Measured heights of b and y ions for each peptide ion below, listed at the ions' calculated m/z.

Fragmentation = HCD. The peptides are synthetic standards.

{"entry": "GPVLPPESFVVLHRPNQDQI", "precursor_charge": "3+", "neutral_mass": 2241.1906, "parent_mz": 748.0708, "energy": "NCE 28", "data": [[155.0815, 11, "b2+"], [254.1499, 25, "b3+"], [367.2340, 8, "b4+"], [464.2867, 1, "b5+"], [617.2889, 5, "y5+"], [714.3417, 3, "y6+"], [870.4428, 4, "y7+"], [889.9628, 9, "y15++"], [938.4892, 100, "y16++"], [995.0312, 10, "y17++"], [1007.5017, 3, "y8+"], [1044.5654, 3, "y18++"], [1120.5858, 2, "y9+"], [1219.6542, 2, "y10+"], [1318.7227, 1, "y11+"]]}

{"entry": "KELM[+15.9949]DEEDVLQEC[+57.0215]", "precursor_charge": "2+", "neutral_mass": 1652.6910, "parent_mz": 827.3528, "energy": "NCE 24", "data": [[179.0485, 83, "y1+"], [308.0911, 82, "y2+"], [436.1497, 57, "y3+"], [503.7053, 6, "b8++"], [518.2643, 6, "b4+"], [549.2337, 38, "y4+"], [553.2395, 17, "b9++"], [609.7816, 15, "b10++"], [633.2913, 6, "b5+"], [648.3021, 4, "y5+"], [673.8109, 16, "b11++"], [738.3322, 34, "b12++"], [762.3339, 8, "b6+"], [763.3291, 4, "y6+"], [891.3764, 11, "b7+"], [892.3717, 4, "y7+"], [1006.4034, 22, "b8+"], [1105.4718, 96, "b9+"], [1218.5558, 100, "b10+"], [1346.6144, 73, "b11+"], [1475.6570, 24, "b12+"]]}

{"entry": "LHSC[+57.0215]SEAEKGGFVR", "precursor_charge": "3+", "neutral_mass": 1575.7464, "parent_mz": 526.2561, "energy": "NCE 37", "data": [[175.1190, 18, "y1+"], [251.1503, 49, "b2+"], [274.1874, 3, "y2+"], [332.2005, 10, "y6++"], [338.1823, 5, "b3+"], [421.2558, 2, "y3+"], [432.2403, 5, "y8++"], [478.2773, 13, "y4+"], [496.7616, 2, "y9++"], [498.2129, 2, "b4+"], [535.2987, 100, "y5+"], [540.2776, 8, "y10++"], [585.2449, 2, "b5+"], [620.2930, 8, "y11++"], [663.3937, 34, "y6+"], [663.8090, 22, "y12++"], [714.2875, 4, "b6+"], [732.3384, 3, "y13++"], [785.3246, 4, "b7+"], [792.4363, 16, "y7+"], [863.4734, 17, "y8+"], [914.3672, 1, "b8+"], [992.5160, 7, "y9+"], [1079.5480, 15, "y10+"], [1239.5786, 1, "y11+"]]}

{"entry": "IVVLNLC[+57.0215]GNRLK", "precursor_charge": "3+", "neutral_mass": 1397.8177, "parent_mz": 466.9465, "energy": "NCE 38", "data": [[147.1128, 37, "y1+"], [213.1598, 75, "b2+"], [260.1969, 6, "y2+"], [294.1848, 11, "y5++"], [312.2282, 7, "b3+"], [374.2001, 12, "y6++"], [416.2980, 5, "y3+"], [430.7422, 13, "y7++"], [487.7636, 22, "y8++"], [530.3409, 8, "y4+"], [544.3057, 18, "y9++"], [587.3624, 58, "y5+"], [593.8399, 9, "y10++"], [747.3930, 100, "y6+"], [860.4771, 51, "y7+"], [974.5200, 75, "y8+"], [1087.6041, 24, "y9+"]]}

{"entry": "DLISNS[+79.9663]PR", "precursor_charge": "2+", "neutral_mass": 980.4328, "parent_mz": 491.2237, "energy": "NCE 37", "data": [[175.1190, 70, "y1+"], [229.1183, 45, "b2+"], [272.1717, 100, "y2+"], [543.2773, 29, "b5+"], [553.2130, 7, "y4+"], [640.2451, 48, "y5+"], [753.3291, 14, "y6+"]]}